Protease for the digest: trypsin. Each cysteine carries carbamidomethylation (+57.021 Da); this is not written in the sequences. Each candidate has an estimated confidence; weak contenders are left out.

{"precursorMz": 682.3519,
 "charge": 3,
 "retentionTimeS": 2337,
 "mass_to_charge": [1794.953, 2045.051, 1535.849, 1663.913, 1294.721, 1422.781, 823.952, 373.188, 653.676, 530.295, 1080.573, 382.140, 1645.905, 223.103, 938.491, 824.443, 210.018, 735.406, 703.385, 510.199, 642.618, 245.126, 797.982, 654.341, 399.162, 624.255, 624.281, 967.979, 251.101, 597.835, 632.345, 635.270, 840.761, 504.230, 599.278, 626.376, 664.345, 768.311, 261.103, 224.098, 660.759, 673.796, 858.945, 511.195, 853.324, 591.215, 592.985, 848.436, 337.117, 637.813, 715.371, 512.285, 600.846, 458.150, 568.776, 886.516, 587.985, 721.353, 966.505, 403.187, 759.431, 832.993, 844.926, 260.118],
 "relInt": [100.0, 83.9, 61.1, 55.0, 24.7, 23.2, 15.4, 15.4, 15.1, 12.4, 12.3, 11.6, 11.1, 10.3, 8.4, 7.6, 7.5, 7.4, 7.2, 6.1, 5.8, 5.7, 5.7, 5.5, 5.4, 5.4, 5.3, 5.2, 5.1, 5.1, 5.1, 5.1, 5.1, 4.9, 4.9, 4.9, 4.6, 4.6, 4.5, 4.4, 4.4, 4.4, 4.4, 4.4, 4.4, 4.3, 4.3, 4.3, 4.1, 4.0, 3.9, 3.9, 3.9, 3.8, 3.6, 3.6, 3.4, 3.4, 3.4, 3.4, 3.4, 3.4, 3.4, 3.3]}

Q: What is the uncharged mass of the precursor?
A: M = (m/z − 1.00728) × 3 = 2044.034 Da.

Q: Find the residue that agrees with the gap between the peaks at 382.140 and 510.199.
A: Gap 128.059: glutamine (Q), residue mass 128.059.

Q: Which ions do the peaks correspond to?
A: 530.295 [y4]; 886.516 [y7 +DKL]; 512.285 [y8++ +H]; 1080.573 [y9 +G]; 1294.721 [y11 +TI]; 1422.781 [y12 +Q]; 1535.849 [y13 +I]; 1663.913 [y14 +Q]; 1794.953 [y15 +M]; 251.101 [b2 +SY]; 382.140 [b3 +M]; 510.199 [b4 +Q]; 703.385 [y12-NH3++]; 759.431 [y13-H2O++]; 1645.905 [y14-H2O]; 823.952 [y14-NH3++]; 223.103 [a2]; 2045.051 [prec]; 373.188 [internal-MQI]

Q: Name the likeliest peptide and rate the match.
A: SYMQIQTIGHDKLNQLR - firm

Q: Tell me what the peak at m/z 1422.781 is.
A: Peak m/z 1422.781 -> y12: the last 12 residues (QTIGHDKLNQLR), charge 1+.